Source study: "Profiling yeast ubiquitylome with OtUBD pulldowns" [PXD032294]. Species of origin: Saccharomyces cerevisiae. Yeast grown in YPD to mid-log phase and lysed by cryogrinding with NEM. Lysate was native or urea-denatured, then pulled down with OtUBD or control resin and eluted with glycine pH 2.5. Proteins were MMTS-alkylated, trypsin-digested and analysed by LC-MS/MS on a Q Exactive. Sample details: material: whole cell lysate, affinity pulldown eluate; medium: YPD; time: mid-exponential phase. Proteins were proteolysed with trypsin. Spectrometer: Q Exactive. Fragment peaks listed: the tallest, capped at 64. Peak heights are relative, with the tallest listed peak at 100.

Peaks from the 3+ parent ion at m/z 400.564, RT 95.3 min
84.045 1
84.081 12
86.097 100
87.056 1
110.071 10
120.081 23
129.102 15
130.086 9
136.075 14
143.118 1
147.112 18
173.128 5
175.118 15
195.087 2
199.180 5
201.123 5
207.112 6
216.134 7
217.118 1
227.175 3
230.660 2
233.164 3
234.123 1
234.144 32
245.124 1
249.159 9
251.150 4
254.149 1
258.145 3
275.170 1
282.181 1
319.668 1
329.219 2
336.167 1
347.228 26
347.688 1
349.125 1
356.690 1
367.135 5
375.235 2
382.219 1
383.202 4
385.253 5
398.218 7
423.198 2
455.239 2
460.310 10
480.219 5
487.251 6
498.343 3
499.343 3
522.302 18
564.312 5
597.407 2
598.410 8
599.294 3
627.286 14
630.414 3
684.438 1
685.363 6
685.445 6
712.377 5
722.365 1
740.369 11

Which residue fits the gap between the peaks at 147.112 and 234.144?
A residue mass of 87.032, that of serine (S), matches the observed gap of 87.032.

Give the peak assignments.
| m/z | ion |
|---|---|
| 147.112 | y1 +K |
| 234.144 | y2 +S |
| 347.228 | y3 +L |
| 460.310 | y4 +I |
| 230.660 | y4^2+ |
| 630.414 | y6 +GL |
| 398.218 | b3 +FLH |
| 455.239 | b4 +G |
| 627.286 | b6 +N(+0.98)G |
| 740.369 | b7 +L |
| 129.102 | y1-H2O |
| 130.086 | y1-NH3 |
| 216.134 | y2-H2O |
| 217.118 | y2-NH3 |
| 329.219 | y3-H2O |
| 722.365 | b7-H2O |
| 233.164 | a2 |
| 599.294 | a6 |
| 712.377 | a7 |
| 173.128 | int. LS-CO |
| 195.087 | int. HG |
| 199.180 | int. LI-CO |
| 201.123 | int. LS |
| 227.175 | int. LI |
| 251.150 | int. LH |
| 367.135 | int. HGN(+0.98)G |
| 423.198 | int. LHGN(+0.98) |
| 84.081 | imm K-NH3 |
| 86.097 | imm L/I |
| 110.071 | imm H |
| 120.081 | imm F |

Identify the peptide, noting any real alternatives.
FLHGN(+0.98)GLILSK - confident, 98%

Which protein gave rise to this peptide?
Trafficking protein particle complex III-specific subunit 85 (TRS85, P46944), residues 658 to 668.

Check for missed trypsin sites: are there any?
None.

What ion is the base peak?
m/z 86.097 is imm L/I: the immonium ion of leucine or isoleucine.

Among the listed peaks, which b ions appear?
b3, b4, b6 and b7.